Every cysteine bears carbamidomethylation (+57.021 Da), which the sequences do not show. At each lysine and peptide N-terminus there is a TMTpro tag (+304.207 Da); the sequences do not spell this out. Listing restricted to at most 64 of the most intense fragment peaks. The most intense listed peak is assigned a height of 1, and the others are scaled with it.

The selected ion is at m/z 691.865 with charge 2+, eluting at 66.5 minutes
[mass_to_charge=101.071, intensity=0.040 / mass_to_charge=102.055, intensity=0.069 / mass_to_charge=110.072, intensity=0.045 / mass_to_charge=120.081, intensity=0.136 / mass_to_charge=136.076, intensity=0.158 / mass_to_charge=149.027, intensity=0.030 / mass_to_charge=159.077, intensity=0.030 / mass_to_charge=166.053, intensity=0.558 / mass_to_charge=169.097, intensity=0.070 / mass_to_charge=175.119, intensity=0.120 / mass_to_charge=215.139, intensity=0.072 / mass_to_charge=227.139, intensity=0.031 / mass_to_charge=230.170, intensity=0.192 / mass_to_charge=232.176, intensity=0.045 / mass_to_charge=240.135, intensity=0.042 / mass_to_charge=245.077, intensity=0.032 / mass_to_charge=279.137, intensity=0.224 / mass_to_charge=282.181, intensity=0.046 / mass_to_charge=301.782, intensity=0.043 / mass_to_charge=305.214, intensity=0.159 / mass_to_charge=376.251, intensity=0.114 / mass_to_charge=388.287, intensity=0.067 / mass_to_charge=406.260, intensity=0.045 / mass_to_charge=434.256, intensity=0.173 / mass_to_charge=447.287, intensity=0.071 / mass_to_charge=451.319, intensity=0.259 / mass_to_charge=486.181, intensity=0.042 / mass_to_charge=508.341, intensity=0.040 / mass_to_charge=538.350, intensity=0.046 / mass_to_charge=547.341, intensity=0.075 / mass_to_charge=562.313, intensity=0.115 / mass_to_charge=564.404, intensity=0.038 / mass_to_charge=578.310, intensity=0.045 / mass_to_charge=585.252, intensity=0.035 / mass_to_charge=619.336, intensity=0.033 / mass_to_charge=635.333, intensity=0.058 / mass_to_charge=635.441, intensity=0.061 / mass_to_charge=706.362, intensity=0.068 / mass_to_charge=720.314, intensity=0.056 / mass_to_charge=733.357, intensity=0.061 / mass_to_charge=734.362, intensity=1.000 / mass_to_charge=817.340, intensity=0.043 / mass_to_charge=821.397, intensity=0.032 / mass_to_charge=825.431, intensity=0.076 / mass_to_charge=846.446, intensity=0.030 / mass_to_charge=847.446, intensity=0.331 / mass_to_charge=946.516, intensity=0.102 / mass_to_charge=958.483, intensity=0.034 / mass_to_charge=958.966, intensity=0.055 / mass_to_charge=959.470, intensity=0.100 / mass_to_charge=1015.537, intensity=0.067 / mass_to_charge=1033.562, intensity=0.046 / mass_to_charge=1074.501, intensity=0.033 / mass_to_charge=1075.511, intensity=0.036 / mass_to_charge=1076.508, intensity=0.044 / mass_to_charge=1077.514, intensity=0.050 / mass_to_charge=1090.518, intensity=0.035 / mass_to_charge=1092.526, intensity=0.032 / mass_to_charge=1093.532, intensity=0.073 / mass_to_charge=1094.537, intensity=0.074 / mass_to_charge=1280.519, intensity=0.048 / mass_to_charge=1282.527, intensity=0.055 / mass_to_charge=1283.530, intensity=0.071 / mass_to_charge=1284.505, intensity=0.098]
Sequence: AADGDIVSAIM[Oxidation] (99%)
Chemical formula: C52[13C]7H100N12[15N]2O21S; Monoisotopic mass: 1381.7084 Da; Share of listed intensity explained: 47%; Observed mass: 1381.715 Da; Specificity: one end was not made by the enzyme; Order not fixed by the main ion series: S8-A9
Ion assignments:
y1-64	102.055
SA internal	159.077
y1	166.053
y2-64	215.139
y2	279.137
tag ion	305.214
b1	376.251
b2	447.287
b3	562.313
b4	619.336
b5	734.362
b6	847.446
b7	946.516
b8-18	1015.537

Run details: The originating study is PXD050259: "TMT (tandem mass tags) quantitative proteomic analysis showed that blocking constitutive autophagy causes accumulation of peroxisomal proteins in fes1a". Sampled organism(s): Arabidopsis thaliana. Experimental condition: material: seedlings; medium: MS solid medium. The sample was digested using trypsin. These are HCD spectra acquired on Q Exactive HF.